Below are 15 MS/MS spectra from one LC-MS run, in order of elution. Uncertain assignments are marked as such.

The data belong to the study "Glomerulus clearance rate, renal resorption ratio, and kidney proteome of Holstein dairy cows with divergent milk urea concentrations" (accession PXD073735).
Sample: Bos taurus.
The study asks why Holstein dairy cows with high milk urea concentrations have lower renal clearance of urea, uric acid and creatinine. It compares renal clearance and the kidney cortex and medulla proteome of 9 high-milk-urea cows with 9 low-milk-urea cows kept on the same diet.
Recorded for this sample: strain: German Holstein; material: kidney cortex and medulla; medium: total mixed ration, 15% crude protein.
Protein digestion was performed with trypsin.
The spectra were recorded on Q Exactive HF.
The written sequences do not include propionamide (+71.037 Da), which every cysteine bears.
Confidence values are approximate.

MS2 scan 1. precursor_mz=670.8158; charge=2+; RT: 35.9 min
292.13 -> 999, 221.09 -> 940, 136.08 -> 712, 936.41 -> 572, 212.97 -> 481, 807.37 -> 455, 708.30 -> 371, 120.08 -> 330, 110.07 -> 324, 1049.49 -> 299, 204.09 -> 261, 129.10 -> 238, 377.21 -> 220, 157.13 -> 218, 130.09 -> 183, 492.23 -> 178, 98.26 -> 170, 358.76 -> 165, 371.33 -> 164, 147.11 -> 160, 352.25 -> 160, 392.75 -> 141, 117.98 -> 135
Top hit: YGAIEVSEDTEK
Conf.: 99%
Share of listed intensity explained: 65% | From protein: WD repeat-containing protein 11 (WDR11, A0AAA9TZ92)
Peak annotations: 292.13 = b(3), 221.09 = b(2), 136.08 = imm. Y, 936.41 = y(8), 807.37 = y(7), 708.30 = y(6), 1049.49 = y(9), 129.10 = y(1)-H2O, 130.09 = y(1)-NH3, 492.23 = y(4), 147.11 = y(1)

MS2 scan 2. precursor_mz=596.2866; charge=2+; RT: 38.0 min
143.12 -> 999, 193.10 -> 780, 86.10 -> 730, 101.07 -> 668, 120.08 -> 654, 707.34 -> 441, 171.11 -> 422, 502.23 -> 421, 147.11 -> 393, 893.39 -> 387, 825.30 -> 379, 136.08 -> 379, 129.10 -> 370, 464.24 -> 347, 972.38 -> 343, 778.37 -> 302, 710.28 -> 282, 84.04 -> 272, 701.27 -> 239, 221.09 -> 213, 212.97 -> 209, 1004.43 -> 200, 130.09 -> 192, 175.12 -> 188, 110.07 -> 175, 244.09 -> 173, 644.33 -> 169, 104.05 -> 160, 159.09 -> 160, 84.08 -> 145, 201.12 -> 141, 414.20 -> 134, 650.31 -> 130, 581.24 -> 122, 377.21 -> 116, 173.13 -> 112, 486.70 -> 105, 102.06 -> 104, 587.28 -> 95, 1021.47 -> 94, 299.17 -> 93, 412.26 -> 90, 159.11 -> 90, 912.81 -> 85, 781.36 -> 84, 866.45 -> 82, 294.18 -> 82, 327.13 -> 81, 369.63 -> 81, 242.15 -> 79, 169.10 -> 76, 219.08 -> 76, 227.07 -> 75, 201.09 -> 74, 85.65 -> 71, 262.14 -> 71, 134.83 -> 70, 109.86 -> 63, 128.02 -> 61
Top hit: GLQDAGWSTEK
Conf.: 99%
Share of listed intensity explained: 56% | From protein: RUS family member 1 (RUSF1, G3N1G1)
Peak annotations: 143.12 = a(2), 86.10 = imm. L/I, 101.07 = imm. Q, 707.34 = y(6), 171.11 = b(2), 502.23 = y(9)-H2O++, 147.11 = y(1), 893.39 = y(8), 129.10 = y(1)-H2O, 464.24 = y(4), 778.37 = y(7), 84.04 = imm. E-H2O, 1004.43 = y(9)-NH3, 130.09 = y(1)-NH3, 244.09 = internal-QD, 159.09 = imm. W, 84.08 = imm. K-NH3, 414.20 = b(4), 650.31 = y(5), 377.21 = y(3), 102.06 = imm. E, 587.28 = precursor-H2O++, 1021.47 = y(9), 299.17 = b(3), 242.15 = internal-LQ

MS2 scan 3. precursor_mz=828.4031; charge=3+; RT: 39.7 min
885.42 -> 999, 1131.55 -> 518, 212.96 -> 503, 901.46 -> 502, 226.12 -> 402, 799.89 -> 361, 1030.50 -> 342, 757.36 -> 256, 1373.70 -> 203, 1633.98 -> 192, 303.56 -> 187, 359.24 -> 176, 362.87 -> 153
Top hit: FSSHGGALQPQNQTEGEDQIIAR
Conf.: 90%
Share of listed intensity explained: 74% | From protein: BCL2 like 14 (BCL2L14, G3MWW3)
Peak annotations: 885.42 = b(9), 1131.55 = y(10), 901.46 = y(8), 226.12 = internal-QP, 799.89 = y(14)++, 1030.50 = y(9), 757.36 = b(8), 359.24 = y(3)

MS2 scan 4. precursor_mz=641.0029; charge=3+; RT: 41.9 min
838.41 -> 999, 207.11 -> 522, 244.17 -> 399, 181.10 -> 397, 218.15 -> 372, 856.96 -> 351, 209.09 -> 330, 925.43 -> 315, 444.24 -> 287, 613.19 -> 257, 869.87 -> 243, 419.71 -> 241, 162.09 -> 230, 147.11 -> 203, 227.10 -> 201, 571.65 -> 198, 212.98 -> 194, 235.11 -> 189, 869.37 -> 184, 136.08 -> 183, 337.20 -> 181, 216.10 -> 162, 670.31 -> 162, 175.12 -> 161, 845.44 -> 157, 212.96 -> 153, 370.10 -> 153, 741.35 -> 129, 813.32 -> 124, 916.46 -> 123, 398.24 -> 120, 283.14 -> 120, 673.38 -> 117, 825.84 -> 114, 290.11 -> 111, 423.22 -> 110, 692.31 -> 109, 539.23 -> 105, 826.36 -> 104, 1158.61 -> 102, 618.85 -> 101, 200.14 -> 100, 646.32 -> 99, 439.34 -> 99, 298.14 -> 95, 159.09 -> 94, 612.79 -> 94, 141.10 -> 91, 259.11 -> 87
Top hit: [-17.0265]-QPPESLKLEAGDTKPEAK
Conf.: 90%
Share of listed intensity explained: 30% | From protein: NADH dehydrogenase [ubiquinone] iron-sulfur protein 3, mitochondrial (NDUFS3, P23709)
Peak annotations: 181.10 = a(2), 218.15 = y(2), 856.96 = y(16)++, 209.09 = b(2), 444.24 = y(4), 147.11 = y(1), 337.20 = y(6)++, 845.44 = y(8), 916.46 = y(9), 673.38 = y(6), 423.22 = y(8)++, 1158.61 = y(11), 200.14 = y(2)-H2O, 298.14 = internal-PEA

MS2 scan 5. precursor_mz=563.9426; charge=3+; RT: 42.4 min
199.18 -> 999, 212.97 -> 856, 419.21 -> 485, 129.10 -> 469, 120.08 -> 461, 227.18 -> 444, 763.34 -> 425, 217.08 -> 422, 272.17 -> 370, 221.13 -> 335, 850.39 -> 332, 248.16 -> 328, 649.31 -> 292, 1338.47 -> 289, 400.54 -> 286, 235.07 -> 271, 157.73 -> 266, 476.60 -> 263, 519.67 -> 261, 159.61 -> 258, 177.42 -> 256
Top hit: LLSELDQQNTEM[+15.9949]PR
Conf.: 90%
Share of listed intensity explained: 33% | From protein: Double-stranded RNA-binding protein Staufen homolog 1 (STAU1, A0AAA9S8L6)
Peak annotations: 199.18 = a(2), 419.21 = y(3), 227.18 = b(2), 763.34 = y(6), 272.17 = y(2)

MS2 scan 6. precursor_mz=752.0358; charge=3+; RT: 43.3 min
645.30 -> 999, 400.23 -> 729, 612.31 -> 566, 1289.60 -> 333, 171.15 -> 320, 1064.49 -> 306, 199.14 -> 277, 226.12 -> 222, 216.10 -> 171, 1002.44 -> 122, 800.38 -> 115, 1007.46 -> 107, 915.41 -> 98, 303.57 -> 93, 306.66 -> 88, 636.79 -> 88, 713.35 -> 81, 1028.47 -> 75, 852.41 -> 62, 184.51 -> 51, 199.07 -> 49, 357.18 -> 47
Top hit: VVLSLQHASDTTSDSTPDPQR
Conf.: 90%
Share of listed intensity explained: 55% | From protein: Nuclear pore complex protein Nup98-Nup96 (NUP98, E1BCV4)
Peak annotations: 400.23 = y(3), 612.31 = y(5), 171.15 = a(2), 199.14 = b(2), 226.12 = internal-PQ, 1002.44 = y(9), 800.38 = y(7), 915.41 = y(8), 306.66 = y(5)++, 713.35 = y(6), 1028.47 = y(19)++, 357.18 = y(6)++

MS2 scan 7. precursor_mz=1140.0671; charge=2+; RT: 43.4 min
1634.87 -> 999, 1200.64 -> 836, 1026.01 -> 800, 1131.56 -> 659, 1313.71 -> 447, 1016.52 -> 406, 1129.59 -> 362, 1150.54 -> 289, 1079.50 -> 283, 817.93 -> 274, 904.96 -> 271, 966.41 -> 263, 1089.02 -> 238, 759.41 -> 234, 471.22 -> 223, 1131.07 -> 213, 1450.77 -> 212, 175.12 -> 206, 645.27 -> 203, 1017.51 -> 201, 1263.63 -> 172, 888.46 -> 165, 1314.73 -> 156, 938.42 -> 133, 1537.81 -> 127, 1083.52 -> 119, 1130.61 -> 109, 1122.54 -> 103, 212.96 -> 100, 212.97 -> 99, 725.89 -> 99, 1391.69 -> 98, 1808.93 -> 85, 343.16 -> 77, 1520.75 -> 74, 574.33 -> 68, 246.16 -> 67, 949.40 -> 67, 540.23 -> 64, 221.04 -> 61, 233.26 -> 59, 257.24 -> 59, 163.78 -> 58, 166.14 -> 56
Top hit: IDNQCPSHLAIQENANTLAR
Conf.: 99%
Share of listed intensity explained: 88% | From protein: Fructose-bisphosphate aldolase B (ALDOB, Q3T0S5)
Peak annotations: 1634.87 = y(15), 1200.64 = y(11), 1026.01 = y(18)++, 1131.56 = precursor-NH3++, 1313.71 = y(12), 1016.52 = y(9), 1129.59 = y(10), 1150.54 = b(10), 1079.50 = b(9), 817.93 = y(15)++, 904.96 = y(16)++, 966.41 = b(8), 759.41 = y(7), 471.22 = b(4), 1131.07 = precursor-H2O++, 1450.77 = y(13), 175.12 = y(1), 645.27 = b(5), 1017.51 = b(18)++, 1263.63 = b(11), 888.46 = y(8), 938.42 = a(8), 1537.81 = y(14), 1083.52 = y(19)++, 1122.54 = a(10), 725.89 = y(13)++, 1391.69 = b(12), 1808.93 = y(16), 343.16 = b(3), 574.33 = y(5), 246.16 = y(2)

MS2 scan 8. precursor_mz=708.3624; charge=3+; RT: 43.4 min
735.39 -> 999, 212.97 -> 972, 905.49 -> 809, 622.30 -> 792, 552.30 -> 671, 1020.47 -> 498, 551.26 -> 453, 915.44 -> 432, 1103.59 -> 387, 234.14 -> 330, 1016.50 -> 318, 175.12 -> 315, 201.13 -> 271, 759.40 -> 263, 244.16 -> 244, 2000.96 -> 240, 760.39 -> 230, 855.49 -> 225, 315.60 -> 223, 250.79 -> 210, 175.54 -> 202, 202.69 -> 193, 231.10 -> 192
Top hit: KLTTEADSSSPTGILATSESK
Conf.: 90%
Share of listed intensity explained: 57% | From protein: Shootin-1 (SHTN1, A0A3Q1MCX8)
Peak annotations: 735.39 = y(7), 905.49 = y(9), 622.30 = y(6), 552.30 = y(11)++, 1020.47 = b(10), 551.26 = y(5), 915.44 = b(9)-H2O, 1103.59 = y(11), 234.14 = y(2)

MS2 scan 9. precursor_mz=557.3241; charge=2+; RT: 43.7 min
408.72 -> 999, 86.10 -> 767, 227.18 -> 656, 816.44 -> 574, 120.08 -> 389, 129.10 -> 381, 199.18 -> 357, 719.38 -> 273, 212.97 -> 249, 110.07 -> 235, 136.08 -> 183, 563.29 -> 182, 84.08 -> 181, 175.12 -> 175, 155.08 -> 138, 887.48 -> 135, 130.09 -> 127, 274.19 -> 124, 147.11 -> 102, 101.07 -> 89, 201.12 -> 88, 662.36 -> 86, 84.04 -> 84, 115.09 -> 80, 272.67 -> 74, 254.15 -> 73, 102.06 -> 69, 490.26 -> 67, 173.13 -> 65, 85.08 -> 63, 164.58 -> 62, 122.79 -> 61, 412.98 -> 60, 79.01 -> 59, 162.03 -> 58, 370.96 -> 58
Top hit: LLAPGVYQPR
Conf.: 99%
Share of listed intensity explained: 64% | From protein: LOC616332 protein (NUDT8, F6QCK7)
Peak annotations: 408.72 = y(7)++, 86.10 = imm. L/I, 227.18 = b(2), 816.44 = y(7), 199.18 = a(2), 719.38 = y(6), 136.08 = imm. Y, 563.29 = y(4), 175.12 = y(1), 155.08 = internal-PG, 887.48 = y(8), 101.07 = imm. Q, 662.36 = y(5), 84.04 = imm. Q-NH3, 254.15 = internal-PGV

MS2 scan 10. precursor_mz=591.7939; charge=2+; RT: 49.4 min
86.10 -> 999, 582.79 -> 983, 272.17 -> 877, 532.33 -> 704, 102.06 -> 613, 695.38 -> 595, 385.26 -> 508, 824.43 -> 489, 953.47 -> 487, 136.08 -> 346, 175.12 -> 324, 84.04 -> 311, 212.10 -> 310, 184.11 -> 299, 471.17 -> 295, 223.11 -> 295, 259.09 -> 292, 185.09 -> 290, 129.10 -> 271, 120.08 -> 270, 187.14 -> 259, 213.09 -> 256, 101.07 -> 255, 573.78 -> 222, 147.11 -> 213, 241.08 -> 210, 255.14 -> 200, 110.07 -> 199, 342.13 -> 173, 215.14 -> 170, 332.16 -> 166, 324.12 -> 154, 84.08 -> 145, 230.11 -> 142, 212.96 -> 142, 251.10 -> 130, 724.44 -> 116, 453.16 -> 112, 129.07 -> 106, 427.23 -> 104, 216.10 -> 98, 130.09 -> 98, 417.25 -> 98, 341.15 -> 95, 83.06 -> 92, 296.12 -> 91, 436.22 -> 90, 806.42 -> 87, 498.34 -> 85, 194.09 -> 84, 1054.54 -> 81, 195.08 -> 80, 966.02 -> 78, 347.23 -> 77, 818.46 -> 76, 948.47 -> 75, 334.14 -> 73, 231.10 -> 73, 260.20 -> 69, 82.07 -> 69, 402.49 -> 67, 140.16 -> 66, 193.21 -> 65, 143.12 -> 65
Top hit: QTEEYFLPR
Conf.: 99%
Share of listed intensity explained: 66% | From protein: Glutamine-dependent NAD(+) synthetase (NADSYN1, Q3ZBF0)
Peak annotations: 86.10 = imm. L/I, 582.79 = precursor-H2O++, 272.17 = y(2), 532.33 = y(4), 102.06 = imm. E, 695.38 = y(5), 385.26 = y(3), 824.43 = y(6), 953.47 = y(7), 136.08 = imm. Y, 175.12 = y(1), 84.04 = imm. E-H2O, 212.10 = b(2)-H2O, 471.17 = b(4)-NH3, 259.09 = internal-EE, 120.08 = imm. F, 213.09 = b(2)-NH3, 101.07 = a(1), 241.08 = internal-EE-H2O, 255.14 = y(2)-NH3, 342.13 = b(3)-NH3, 230.11 = b(2), 341.15 = b(3)-H2O, 806.42 = y(6)-H2O, 231.10 = internal-TE

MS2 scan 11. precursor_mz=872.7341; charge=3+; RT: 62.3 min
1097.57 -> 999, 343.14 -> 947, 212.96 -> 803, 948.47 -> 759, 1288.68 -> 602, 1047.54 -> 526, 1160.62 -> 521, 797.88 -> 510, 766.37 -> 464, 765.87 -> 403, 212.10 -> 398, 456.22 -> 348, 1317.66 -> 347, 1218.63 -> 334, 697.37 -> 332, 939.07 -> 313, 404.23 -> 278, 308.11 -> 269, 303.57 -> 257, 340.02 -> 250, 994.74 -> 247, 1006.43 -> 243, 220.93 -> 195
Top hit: NPMTNYSTIPTAVM[+15.9949]DHSISAFM[+15.9949]R
Conf.: 60%
Peak annotations: 343.14 = b(3), 948.47 = y(17)++, 797.88 = y(14)++, 766.37 = y(14)-CH4SO++ M+1, 765.87 = y(14)-CH4SO++, 212.10 = b(2)

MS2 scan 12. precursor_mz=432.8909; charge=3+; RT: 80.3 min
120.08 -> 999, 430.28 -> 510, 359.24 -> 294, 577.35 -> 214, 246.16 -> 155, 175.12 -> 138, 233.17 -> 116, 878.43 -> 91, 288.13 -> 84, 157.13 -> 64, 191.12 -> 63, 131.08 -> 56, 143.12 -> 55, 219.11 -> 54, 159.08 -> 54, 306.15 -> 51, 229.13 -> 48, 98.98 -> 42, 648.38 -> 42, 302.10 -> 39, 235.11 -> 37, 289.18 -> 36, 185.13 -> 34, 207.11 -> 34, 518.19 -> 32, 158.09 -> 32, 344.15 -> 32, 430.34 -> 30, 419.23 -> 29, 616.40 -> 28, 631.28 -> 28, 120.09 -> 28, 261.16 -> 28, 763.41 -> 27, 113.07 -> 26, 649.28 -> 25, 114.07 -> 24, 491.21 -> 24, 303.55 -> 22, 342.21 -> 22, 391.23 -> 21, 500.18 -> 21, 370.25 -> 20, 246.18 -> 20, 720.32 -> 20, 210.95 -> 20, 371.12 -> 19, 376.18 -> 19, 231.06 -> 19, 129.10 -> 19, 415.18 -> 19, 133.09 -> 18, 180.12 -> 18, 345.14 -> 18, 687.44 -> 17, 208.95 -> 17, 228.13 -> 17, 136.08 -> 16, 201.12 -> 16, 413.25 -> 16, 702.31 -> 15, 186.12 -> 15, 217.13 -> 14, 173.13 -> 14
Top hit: ASFIDDAFALAR
Conf.: 99%
Share of listed intensity explained: 86% | From protein: Glutamyl aminopeptidase (ENPEP, Q32LQ0)
Peak annotations: 120.08 = imm. F, 430.28 = y(4), 359.24 = y(3), 577.35 = y(5), 246.16 = y(2), 175.12 = y(1), 233.17 = internal-FI-CO, 878.43 = y(8), 288.13 = b(3)-H2O, 157.13 = internal-AL-CO, 191.12 = internal-AF-CO, 131.08 = a(2), 219.11 = internal-AF, 159.08 = b(2), 306.15 = b(3), 229.13 = y(2)-NH3, 648.38 = y(6), 302.10 = internal-DDA, 235.11 = internal-SF, 289.18 = y(5)++, 185.13 = internal-AL, 207.11 = internal-SF-CO, 158.09 = y(1)-NH3, 344.15 = internal-IDD, 419.23 = b(4), 631.28 = b(6)-H2O, 261.16 = internal-FI, 763.41 = y(7), 491.21 = internal-FIDD, 342.21 = y(3)-NH3, 391.23 = a(4), 720.32 = b(7), 376.18 = internal-FID, 231.06 = internal-DD, 415.18 = internal-IDDA, 180.12 = y(3)++, 413.25 = y(4)-NH3, 702.31 = b(7)-H2O

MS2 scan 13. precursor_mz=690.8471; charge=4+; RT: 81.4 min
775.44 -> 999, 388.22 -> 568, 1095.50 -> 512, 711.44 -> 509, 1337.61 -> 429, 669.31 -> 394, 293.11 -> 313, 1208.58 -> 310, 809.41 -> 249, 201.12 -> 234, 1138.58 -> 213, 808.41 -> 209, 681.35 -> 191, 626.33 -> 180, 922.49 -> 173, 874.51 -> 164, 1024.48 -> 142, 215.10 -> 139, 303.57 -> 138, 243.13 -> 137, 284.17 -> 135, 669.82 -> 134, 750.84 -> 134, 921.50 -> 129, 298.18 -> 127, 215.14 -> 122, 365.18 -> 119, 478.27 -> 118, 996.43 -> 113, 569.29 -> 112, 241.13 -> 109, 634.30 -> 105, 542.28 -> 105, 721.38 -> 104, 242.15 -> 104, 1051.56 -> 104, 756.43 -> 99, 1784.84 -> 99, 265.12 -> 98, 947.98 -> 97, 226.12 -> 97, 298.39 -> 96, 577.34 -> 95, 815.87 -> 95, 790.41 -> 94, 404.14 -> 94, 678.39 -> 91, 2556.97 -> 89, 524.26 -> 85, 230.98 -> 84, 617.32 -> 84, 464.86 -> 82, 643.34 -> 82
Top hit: VDIDDHTDLALEYEVSAVPTVLAM[+15.9949]K
Conf.: 90%
Share of listed intensity explained: 58% | From protein: Thioredoxin, mitochondrial (TXN2, Q95108)
Peak annotations: 775.44 = y(7), 388.22 = y(7)++, 1095.50 = b(10), 711.44 = y(7)-CH4SO, 1337.61 = b(12), 669.31 = b(12)++, 293.11 = internal-EY, 1208.58 = b(11), 201.12 = internal-TV, 874.51 = y(8), 215.10 = b(2), 243.13 = internal-LE, 750.84 = b(13)++, 298.18 = internal-VPT, 215.14 = internal-LE-CO, 365.18 = y(3), 478.27 = y(4), 265.12 = internal-EY-CO, 577.34 = y(5), 678.39 = y(6)

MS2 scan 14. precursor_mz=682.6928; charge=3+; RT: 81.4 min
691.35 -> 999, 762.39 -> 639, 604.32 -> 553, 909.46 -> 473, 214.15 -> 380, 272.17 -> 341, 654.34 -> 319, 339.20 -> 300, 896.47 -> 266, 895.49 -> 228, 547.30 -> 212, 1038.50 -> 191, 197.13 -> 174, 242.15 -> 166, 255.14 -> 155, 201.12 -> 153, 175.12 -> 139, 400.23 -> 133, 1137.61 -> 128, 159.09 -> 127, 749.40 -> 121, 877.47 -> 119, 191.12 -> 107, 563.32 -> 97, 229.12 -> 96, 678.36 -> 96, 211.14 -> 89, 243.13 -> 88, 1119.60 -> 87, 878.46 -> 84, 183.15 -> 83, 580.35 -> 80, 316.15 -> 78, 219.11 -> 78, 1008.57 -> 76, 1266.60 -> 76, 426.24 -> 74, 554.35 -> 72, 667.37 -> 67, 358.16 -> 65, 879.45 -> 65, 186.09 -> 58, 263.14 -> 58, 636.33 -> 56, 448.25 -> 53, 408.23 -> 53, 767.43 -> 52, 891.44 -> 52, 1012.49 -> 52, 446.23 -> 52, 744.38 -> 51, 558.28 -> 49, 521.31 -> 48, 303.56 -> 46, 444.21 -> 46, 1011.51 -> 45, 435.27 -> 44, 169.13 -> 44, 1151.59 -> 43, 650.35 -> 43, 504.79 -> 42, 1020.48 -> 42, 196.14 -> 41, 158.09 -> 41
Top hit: QIPLQSLDLEFASGFQPR
Conf.: 99%
Share of listed intensity explained: 81% | From protein: ER membrane protein complex subunit 1 (EMC1, A0A3Q1M901)
Peak annotations: 691.35 = y(6), 762.39 = y(7), 604.32 = y(5), 909.46 = y(8), 214.15 = a(2), 272.17 = y(2), 654.34 = internal-PLQSLD, 339.20 = b(3), 895.49 = b(8), 547.30 = y(4), 1038.50 = y(9), 242.15 = b(2), 255.14 = y(2)-NH3, 201.12 = internal-SL, 175.12 = y(1), 400.23 = y(3), 1137.61 = b(10), 877.47 = b(8)-H2O, 191.12 = internal-FA-CO, 563.32 = b(5)-NH3, 229.12 = internal-LD, 211.14 = internal-IP, 243.13 = internal-LE, 1119.60 = b(10)-H2O, 878.46 = b(8)-NH3, 183.15 = internal-IP-CO, 580.35 = b(5), 316.15 = internal-SLD, 219.11 = internal-FA, 1008.57 = b(9), 1266.60 = y(11), 426.24 = internal-PLQS, 667.37 = b(6), 358.16 = internal-DLE, 891.44 = y(8)-H2O, 446.23 = y(8)-H2O++, 744.38 = y(7)-H2O, 444.21 = internal-QSLD, 1151.59 = y(10), 650.35 = b(6)-NH3, 1020.48 = y(9)-H2O, 158.09 = y(1)-NH3

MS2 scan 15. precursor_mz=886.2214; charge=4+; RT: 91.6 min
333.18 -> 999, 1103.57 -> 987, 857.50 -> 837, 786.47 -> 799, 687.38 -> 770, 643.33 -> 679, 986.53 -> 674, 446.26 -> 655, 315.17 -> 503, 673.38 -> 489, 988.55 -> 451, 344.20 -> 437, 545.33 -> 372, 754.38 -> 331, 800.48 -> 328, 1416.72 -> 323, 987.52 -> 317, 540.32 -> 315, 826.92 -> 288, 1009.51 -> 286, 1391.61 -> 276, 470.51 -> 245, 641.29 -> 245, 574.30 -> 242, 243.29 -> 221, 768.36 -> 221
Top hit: VMLPVFLGEPVSPEMLATTLAELDMALQVLEGK
Conf.: 90%
Share of listed intensity explained: 75% | From protein: Glutathione S-transferase theta-1 (GSTT1, Q2NL00)
Peak annotations: 333.18 = y(3), 1103.57 = y(10), 857.50 = b(8), 786.47 = y(7), 687.38 = b(6), 986.53 = b(9), 446.26 = y(4), 315.17 = y(3)-H2O, 673.38 = y(6), 988.55 = y(9), 344.20 = b(3), 545.33 = y(5), 800.48 = b(7), 1416.72 = y(13), 540.32 = b(5), 641.29 = internal-PVSPEM